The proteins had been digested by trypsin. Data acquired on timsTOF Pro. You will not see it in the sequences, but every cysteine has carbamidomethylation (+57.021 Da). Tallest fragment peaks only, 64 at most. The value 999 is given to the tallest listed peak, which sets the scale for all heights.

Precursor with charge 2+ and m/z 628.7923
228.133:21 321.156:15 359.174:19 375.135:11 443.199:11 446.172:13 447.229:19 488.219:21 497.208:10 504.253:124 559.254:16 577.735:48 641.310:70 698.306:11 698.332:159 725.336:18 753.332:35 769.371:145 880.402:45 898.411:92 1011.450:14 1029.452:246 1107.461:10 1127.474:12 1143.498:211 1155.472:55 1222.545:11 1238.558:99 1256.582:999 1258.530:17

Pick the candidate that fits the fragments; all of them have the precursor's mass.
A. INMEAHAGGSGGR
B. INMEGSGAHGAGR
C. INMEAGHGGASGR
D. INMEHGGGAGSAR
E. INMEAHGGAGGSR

Chosen: C (INMEAGHGGASGR). Totals of matched b and y ions: 9 for A, 7 for B, 14 for C, 8 for D and 12 for E.

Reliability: high
Fragment annotation: 228.133 is b2, 321.156 is y7++, 359.174 is b3, 375.135 is int NME, 446.172 is int NMEA, 447.229 is y5, 488.219 is b4, 504.253 is y6, 559.254 is b5, 641.310 is y7, 698.332 is y8, 725.336 is a7, 753.332 is b7, 769.371 is y9, 880.402 is y10-H2O, 898.411 is y10, 1011.450 is y11-H2O, 1029.452 is y11, 1143.498 is y12, 1256.582 is precursor